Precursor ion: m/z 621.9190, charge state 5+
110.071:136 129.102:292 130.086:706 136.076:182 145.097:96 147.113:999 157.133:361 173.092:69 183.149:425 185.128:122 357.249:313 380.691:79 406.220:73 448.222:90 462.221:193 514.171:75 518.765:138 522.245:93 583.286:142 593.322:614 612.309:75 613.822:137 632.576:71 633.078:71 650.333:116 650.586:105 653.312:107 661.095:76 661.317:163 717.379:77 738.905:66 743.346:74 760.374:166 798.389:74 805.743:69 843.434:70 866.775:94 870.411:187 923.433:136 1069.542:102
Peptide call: ALSDHHVYLEGTLLKPNM(ox)VTPGHAC(triox)PIK
Probability correct: 35%
Not ruled out: none in contention
Observed mass: 3104.559 Da
Annotated peaks:
m/z 147.113: y1
m/z 357.249: y3
m/z 870.411: y8
m/z 185.128: b2
m/z 760.374: b7
m/z 380.691: b7(2+)
m/z 923.433: b8
m/z 462.221: b8(2+)
m/z 518.765: b9(2+)
m/z 583.286: b10(2+)
m/z 866.775: b24(3+)
m/z 129.102: y1-H2O
m/z 130.086: y1-NH3
m/z 653.312: b12-H2O(2+)
m/z 157.133: a2
m/z 514.171: int(PGHAC(triox))
m/z 110.071: imm(H)
m/z 136.076: imm(Y)

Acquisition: The study covers Homo sapiens and Mus musculus. The study asks what sacsin, the protein lost in the neurodegenerative ataxia ARSACS, does in neurons. Endogenous sacsin was immunoprecipitated from SH-SY5Y cells differentiated into neurons, with SACS knockout cells as the negative control, to find its interactors. Label-free proteomics compared cerebella of 5-month-old Sacs knockout and wild-type mice (3 each, each injected twice). The sample: strain: C57BL/6; material: cerebellum; genotype: Sacs knockout; extract: whole tissue lysate (8 M urea); method: Orbitrap Exploris 480. The peptides result from digestion with trypsin. The fragments were produced by HCD.